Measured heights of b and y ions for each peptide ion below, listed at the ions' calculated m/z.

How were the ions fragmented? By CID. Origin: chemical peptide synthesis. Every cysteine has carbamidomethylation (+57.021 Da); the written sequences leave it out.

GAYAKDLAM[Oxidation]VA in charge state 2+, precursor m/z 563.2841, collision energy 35
1) 518.760	100 b10²⁺
2) 469.226	69 b9²⁺
3) 937.445	59 b9
4) 499.255	19 y9²⁺
5) 303.648	15 b6²⁺
6) 534.773	12 y10²⁺
7) 336.159	11 y3
8) 719.372	10 b7
9) 790.409	10 b8
10) 189.123	9 y2
11) 407.196	8 y4
12) 491.261	6 b5
13) 635.307	4 y6
14) 763.402	4 y7
15) 363.166	3 b4
16) 834.439	3 y8
17) 382.205	2 y7²⁺
18) 997.502	2 y9

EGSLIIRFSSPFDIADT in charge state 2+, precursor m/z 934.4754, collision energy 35
1) 1090.589	100 b10
2) 778.362	93 y7
3) 874.946	91 b16²⁺
4) 916.525	82 b8
5) 1003.557	69 b9
6) 817.433	54 b15²⁺
7) 781.914	51 b14²⁺
8) 865.394	51 y8
9) 725.372	33 b13²⁺
10) 769.457	24 b7
11) 1255.595	16 y11
12) 1368.679	15 y12
13) 1099.494	12 y10
14) 1449.737	11 b13
15) 1562.821	11 b14
16) 1334.710	10 b12
17) 500.271	8 b5
18) 613.356	7 b6
19) 534.241	4 y5
20) 797.927	4 y14²⁺
21) 841.443	4 y15²⁺
22) 869.954	4 y16²⁺
23) 952.426	4 y9
24) 1481.763	4 y13
25) 419.214	3 y4
26) 681.309	3 y6
27) 741.385	3 y13²⁺
28) 387.187	2 b4
29) 502.282	2 b9²⁺
30) 545.798	2 b10²⁺
31) 594.325	2 b11²⁺
32) 628.301	2 y11²⁺
33) 684.843	2 y12²⁺
34) 1633.858	1 b15

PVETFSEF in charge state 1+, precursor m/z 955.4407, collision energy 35
1) 790.362	100 b7
2) 574.287	44 b5
3) 661.319	34 b6
4) 427.219	28 b4
5) 326.171	27 b3
6) 630.277	22 y5
7) 759.320	8 y6
8) 382.161	6 y3
9) 529.229	5 y4

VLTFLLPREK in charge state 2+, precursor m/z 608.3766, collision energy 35
1) 529.309	100 y4
2) 502.300	89 y8²⁺
3) 642.393	68 y5
4) 755.477	43 y6
5) 1003.594	30 y8
6) 902.546	26 y7
7) 558.842	21 y9²⁺
8) 574.360	18 b5
9) 451.777	11 y7²⁺
10) 687.444	9 b6
11) 461.276	8 b4
12) 213.160	7 b2
13) 314.207	7 b3
14) 1069.641	5 b9
15) 378.242	3 y6²⁺
16) 432.257	3 y3
17) 940.598	2 b8

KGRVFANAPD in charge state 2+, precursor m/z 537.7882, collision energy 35
1) 844.479	100 b8
2) 231.098	59 y2
3) 471.269	33 b9²⁺
4) 422.743	19 b8²⁺
5) 773.442	14 b7
6) 946.474	11 y9
7) 302.135	9 y3
8) 487.215	9 y5
9) 659.399	8 b6
10) 441.293	6 b4
11) 588.362	5 b5
12) 387.224	3 b7²⁺
13) 445.230	3 y8²⁺
14) 634.283	3 y6
15) 186.124	2 b2
16) 342.225	2 b3
17) 416.178	2 y4
18) 733.352	2 y7
19) 330.203	1 b6²⁺
20) 889.453	1 y8
21) 941.532	1 b9

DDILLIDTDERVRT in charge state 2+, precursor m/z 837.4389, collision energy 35
1) 722.412	100 y12²⁺
2) 779.925	56 y13²⁺
3) 665.870	10 y11²⁺
4) 344.145	7 b3
5) 457.229	7 b4
6) 496.244	7 y8²⁺
7) 438.730	4 y7²⁺
8) 609.328	4 y10²⁺
9) 570.313	3 b5
10) 552.786	2 y9²⁺
11) 660.379	2 y5
12) 775.406	2 y6
13) 1104.564	2 y9
14) 650.325	1 b11²⁺
15) 798.424	1 b7

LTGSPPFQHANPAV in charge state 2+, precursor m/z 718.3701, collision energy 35
1) 700.366	100 b7
2) 659.831	95 b13²⁺
3) 1077.548	62 y10
4) 539.277	61 y10²⁺
5) 1150.564	61 b11
6) 286.176	42 y3
7) 611.304	27 y12²⁺
8) 359.193	16 b4
9) 624.312	13 b12²⁺
10) 456.245	12 b5
11) 661.828	12 y13²⁺
12) 980.495	10 y9
13) 582.793	9 y11²⁺
14) 608.315	9 y6
15) 553.298	7 b6
16) 400.219	6 y4
17) 1036.521	6 b10
18) 490.751	5 y9²⁺
19) 1221.601	5 y12
20) 575.786	4 b11²⁺
21) 828.425	4 b8
22) 965.484	4 b9
23) 442.225	3 y8²⁺
24) 471.256	3 y5
25) 215.139	2 b2
26) 736.374	2 y7
27) 883.442	1 y8
28) 1164.580	1 y11